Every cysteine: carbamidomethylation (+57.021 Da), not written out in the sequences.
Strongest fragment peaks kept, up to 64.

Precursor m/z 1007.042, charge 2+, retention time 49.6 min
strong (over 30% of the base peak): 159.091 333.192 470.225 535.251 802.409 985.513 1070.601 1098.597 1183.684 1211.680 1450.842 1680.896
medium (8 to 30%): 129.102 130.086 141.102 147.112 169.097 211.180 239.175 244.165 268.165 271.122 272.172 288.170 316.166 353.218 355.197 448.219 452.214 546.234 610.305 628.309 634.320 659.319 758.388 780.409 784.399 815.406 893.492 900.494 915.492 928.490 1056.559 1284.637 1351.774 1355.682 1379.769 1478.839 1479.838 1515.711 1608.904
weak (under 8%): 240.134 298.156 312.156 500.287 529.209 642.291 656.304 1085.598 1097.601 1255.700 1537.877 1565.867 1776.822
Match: MREEIVGLGIIPAVSDWK
Posterior probability: 99%
Runners-up: n/a
PTMs: none; Formula: C91H149N23O26S; Bond coverage: 13 of 17; Protein: Malate dehydrogenase (CTM46_00635, A0A0H5B2W5); Location: 307-324; Observed mass: 2012.069 Da
Fragment annotation:
y1-H2O: 129.102
y1-NH3: 130.086
int. PA-CO: 141.102
y1: 147.112
imm W: 159.091
int. PA: 169.097
int. PAV: 268.165
b2-NH3: 271.122
y2-NH3: 316.166
y2: 333.192
int. PAVS: 355.197
y3: 448.219
int. PAVSD: 470.225
b4-NH3: 529.209
y4: 535.251
b4: 546.234
y5: 634.320
b5-NH3: 642.291
int. PAVSDW: 656.304
b5: 659.319
b6: 758.388
y7-H2O: 784.399
y7: 802.409
b7: 815.406
a8: 900.494
y8: 915.492
b8: 928.490
b9: 985.513
a10: 1070.601
y10: 1085.598
b10: 1098.597
a11: 1183.684
b11: 1211.680
y12: 1255.700
a13: 1351.774
b13: 1379.769
a14: 1450.842
b14: 1478.839
b14 iso1: 1479.838
a15: 1537.877
b15: 1565.867
b16: 1680.896

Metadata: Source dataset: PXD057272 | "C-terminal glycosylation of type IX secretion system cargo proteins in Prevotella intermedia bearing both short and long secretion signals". Material from Prevotella intermedia ATCC 25611 = DSM 20706 was analysed. The protein sample was treated with trypsin for digestion. MS instrument: Orbitrap Fusion Lumos.